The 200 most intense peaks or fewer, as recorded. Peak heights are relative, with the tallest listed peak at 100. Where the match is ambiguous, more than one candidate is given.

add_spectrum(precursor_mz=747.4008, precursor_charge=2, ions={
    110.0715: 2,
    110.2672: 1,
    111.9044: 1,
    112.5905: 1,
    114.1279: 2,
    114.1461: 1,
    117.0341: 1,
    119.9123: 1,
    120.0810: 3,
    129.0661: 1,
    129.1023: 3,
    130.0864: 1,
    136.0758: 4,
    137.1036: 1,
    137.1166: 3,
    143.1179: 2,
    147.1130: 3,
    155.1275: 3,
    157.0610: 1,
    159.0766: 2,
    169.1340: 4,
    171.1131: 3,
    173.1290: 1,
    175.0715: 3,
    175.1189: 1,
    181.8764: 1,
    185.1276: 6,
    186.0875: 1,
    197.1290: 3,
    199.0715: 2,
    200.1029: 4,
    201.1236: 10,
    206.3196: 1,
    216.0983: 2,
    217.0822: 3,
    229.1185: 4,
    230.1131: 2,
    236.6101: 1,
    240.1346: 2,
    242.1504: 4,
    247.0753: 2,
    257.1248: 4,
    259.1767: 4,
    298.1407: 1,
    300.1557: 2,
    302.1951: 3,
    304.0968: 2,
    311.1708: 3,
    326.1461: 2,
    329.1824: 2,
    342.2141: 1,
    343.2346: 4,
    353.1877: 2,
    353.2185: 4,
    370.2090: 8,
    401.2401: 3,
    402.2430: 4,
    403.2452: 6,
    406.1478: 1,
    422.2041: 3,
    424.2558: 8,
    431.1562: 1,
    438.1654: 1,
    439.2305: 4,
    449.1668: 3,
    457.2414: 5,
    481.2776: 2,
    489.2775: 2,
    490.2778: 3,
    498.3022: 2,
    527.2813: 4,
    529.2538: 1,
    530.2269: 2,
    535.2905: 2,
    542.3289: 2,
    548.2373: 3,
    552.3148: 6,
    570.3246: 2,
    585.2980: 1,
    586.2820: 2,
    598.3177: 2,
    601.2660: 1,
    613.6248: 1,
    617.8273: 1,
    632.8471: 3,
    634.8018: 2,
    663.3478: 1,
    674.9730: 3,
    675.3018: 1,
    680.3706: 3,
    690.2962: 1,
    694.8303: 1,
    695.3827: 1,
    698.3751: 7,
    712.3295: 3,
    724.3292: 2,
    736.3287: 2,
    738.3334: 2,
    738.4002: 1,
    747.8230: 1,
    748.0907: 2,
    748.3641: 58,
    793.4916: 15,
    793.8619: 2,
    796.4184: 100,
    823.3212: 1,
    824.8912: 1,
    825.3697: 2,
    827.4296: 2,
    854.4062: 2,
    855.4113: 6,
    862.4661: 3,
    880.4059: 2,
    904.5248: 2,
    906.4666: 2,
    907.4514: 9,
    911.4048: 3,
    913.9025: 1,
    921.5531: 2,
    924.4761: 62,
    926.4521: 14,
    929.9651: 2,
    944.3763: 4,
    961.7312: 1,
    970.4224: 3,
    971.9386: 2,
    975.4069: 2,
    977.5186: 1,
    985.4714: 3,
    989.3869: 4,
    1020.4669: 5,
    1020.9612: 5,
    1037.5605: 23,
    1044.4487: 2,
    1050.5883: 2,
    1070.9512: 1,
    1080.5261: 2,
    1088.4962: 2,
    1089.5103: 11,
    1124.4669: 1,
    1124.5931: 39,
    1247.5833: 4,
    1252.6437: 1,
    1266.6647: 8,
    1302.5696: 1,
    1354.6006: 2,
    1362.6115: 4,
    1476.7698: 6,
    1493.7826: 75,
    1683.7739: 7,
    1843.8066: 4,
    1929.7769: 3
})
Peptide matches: {"LGAQSIQPTANLDR[Label:13C(6)15N(4)]": "high"}
PTMs: a heavy SILAC label on R14; Molecular formula: C56[13C]6H106N16[15N]4O22; Precursor error: -0.2 ppm; Backbone bonds with an ion: 10 of 13; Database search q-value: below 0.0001; Protein match: Protein-tyrosine kinase 2-beta (PTK2B, Q14289); Position in protein: 862-875; Organism: Homo sapiens; Neutral mass: 1492.787 Da
Marked peaks: 796.4184 -> y7, 924.4761 -> y8, 1124.5931 -> y10, 1037.5605 -> y9, 201.1236 -> internal-SI, 907.4514 -> y8-NH3, 370.2090 -> b4, 185.1276 -> y1, 552.3148 -> b6-H2O, 457.2414 -> b5, 242.1504 -> b3, 439.2305 -> b5-H2O, 229.1185 -> internal-LD, 257.1248 -> internal-GAQ, 527.2813 -> y4, 200.1029 -> internal-AQ, 680.3706 -> b7-H2O, 171.1131 -> b2, 311.1708 -> internal-QSI-H2O, 906.4666 -> y8-H2O, 570.3246 -> b6, 329.1824 -> internal-QSI, 216.0983 -> internal-QS, 300.1557 -> y2, 542.3289 -> a6, 143.1179 -> a2, 598.3177 -> y5, 129.0661 -> internal-GA, 617.8273 -> y11-H2O++, 1252.6437 -> y11, 738.4002 -> prec-H2O++, 342.2141 -> a4, 186.0875 -> internal-AN, 173.1290 -> internal-SI-CO

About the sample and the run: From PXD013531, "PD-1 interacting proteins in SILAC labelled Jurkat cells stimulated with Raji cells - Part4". Derived from Homo sapiens. The study identifies proteins that interact with PD-1 in Jurkat T cells expressing Twin-Strep-tagged PD-1 after contact with SILAC heavy-labelled Raji B cells, expressing or lacking PD-L1, that present the superantigen SEE. Cells were analysed before stimulation and after 2 min of stimulation, in three independent replicates. Experimental condition: strain: Jurkat T cells with heavy-labelled Raji B cells; material: PD-1-OST affinity-purified complexes from cell lysate; extract: Strep-Tactin affinity purification. Protease used: trypsin. Recorded on Orbitrap Fusion Lumos. Fragment peaks have been charge-reduced to 1+ wherever their charge could be determined.